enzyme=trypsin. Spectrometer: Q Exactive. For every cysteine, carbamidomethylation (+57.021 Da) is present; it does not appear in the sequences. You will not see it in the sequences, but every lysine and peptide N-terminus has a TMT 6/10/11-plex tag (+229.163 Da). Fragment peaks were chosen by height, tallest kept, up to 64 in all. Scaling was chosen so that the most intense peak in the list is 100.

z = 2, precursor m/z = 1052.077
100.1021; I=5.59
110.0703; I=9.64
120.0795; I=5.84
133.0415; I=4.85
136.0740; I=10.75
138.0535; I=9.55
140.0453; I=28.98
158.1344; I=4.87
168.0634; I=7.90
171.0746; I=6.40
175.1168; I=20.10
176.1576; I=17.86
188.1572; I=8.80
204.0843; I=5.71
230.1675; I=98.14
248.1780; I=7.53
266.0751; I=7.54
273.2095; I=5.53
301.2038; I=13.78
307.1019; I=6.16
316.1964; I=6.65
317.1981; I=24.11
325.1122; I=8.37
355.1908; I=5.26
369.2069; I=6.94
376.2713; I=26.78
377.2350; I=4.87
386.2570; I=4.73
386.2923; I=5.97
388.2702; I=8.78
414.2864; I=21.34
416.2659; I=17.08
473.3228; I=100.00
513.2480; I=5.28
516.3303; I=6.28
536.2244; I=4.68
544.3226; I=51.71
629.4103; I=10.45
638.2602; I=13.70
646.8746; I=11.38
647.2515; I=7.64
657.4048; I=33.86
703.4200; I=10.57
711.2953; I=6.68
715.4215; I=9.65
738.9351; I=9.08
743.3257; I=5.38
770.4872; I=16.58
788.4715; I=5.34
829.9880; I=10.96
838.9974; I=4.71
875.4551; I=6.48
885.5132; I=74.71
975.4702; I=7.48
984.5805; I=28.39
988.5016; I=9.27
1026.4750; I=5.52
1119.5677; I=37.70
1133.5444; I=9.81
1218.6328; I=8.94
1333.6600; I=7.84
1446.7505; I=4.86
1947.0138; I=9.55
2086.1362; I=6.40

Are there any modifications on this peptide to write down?
No, none to report.

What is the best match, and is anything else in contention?
SVQIIDVPFCGGQPK, 99%

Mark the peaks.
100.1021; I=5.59 unknown
110.0703; I=9.64 unknown
120.0795; I=5.84 imm. F
133.0415; I=4.85 imm. C(cam)
136.0740; I=10.75 unknown
138.0535; I=9.55 unknown
140.0453; I=28.98 unknown
158.1344; I=4.87 unknown
168.0634; I=7.90 unknown
171.0746; I=6.40 unknown
175.1168; I=20.10 unknown
176.1576; I=17.86 unknown
188.1572; I=8.80 unknown
204.0843; I=5.71 unknown
230.1675; I=98.14 whole tag
248.1780; I=7.53 unknown
266.0751; I=7.54 unknown
273.2095; I=5.53 unknown
301.2038; I=13.78 unknown
307.1019; I=6.16 unknown
316.1964; I=6.65 unknown
317.1981; I=24.11 b1
325.1122; I=8.37 unknown
355.1908; I=5.26 unknown
369.2069; I=6.94 unknown
376.2713; I=26.78 y1
377.2350; I=4.87 unknown
386.2570; I=4.73 unknown
386.2923; I=5.97 unknown
388.2702; I=8.78 a2
414.2864; I=21.34 unknown
416.2659; I=17.08 b2
473.3228; I=100.00 y2
513.2480; I=5.28 unknown
516.3303; I=6.28 a3
536.2244; I=4.68 unknown
544.3226; I=51.71 b3
629.4103; I=10.45 a4
638.2602; I=13.70 unknown
646.8746; I=11.38 unknown
647.2515; I=7.64 internal PFCGGQ
657.4048; I=33.86 b4
703.4200; I=10.57 unknown
711.2953; I=6.68 unknown
715.4215; I=9.65 y5
738.9351; I=9.08 unknown
743.3257; I=5.38 unknown
770.4872; I=16.58 b5
788.4715; I=5.34 unknown
829.9880; I=10.96 unknown
838.9974; I=4.71 unknown
875.4551; I=6.48 y6
885.5132; I=74.71 b6
975.4702; I=7.48 unknown
984.5805; I=28.39 b7
988.5016; I=9.27 unknown
1026.4750; I=5.52 unknown
1119.5677; I=37.70 y8
1133.5444; I=9.81 unknown
1218.6328; I=8.94 y9
1333.6600; I=7.84 y10
1446.7505; I=4.86 y11
1947.0138; I=9.55 unknown
2086.1362; I=6.40 unknown

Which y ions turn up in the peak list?
y1, y2, y5, y6, y8, y9, y10 and y11.

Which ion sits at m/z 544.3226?
The peak at m/z 544.3226 is the ion b3, which here means the first 3 residues (SVQ), charge 1+.